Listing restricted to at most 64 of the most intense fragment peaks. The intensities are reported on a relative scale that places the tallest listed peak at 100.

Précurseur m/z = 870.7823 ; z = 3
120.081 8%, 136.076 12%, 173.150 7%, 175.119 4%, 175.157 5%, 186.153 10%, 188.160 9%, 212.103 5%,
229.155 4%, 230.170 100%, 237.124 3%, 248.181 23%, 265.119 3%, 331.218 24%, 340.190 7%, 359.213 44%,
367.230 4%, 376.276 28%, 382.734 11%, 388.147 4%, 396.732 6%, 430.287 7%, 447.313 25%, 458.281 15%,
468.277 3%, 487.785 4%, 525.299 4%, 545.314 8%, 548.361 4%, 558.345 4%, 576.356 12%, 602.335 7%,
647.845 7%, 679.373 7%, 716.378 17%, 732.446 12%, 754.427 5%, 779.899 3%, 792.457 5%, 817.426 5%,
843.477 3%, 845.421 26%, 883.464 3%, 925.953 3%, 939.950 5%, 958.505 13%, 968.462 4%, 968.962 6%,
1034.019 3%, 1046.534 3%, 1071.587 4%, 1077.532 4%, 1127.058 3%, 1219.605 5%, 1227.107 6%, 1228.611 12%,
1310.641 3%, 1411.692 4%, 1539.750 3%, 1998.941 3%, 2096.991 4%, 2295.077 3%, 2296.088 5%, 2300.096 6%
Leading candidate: [+229.1629]-EVSGNELIQTYTYEGVEAK[+229.1629] and a sodium ion in place of a proton (+21.982 Da), position not fixed by the fragments
Confidence: 0.90
Other possibilities: -
Protein's organism: Mus musculus
Observed mass: 2609.325 Da
Peak identities: imm. Y 136.076 | cleaved tag 230.170 | int. TY-CO 237.124 | int. TY 265.119 | a1 331.218 | b1 359.213 | y1 376.276 | int. SGNE 388.147 | a2 430.287 | y2 447.313 | b2 458.281 | b3 545.314 | y3-H2O 558.345 | y3 576.356 | b4 602.335 | b5 716.378 | y5 732.446 | a6 817.426 | b6 845.421 | y6 883.464 | b7 958.505 | y7 1046.534 | b8 1071.587 | y9 1310.641 | y10 1411.692 | y11 1539.750

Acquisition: Sample: Mus musculus. Liver lysed in urea/CHAPS buffer, desalted, TMT-10-plex labelled; nano-UPLC (C18, 150 min gradient) on Q Exactive HF; search against mouse UniProt in ProteomeDiscoverer 2.2. Experimental condition: material: liver. The proteins were cleaved with trypsin. For these measurements the instrument was Q Exactive HF.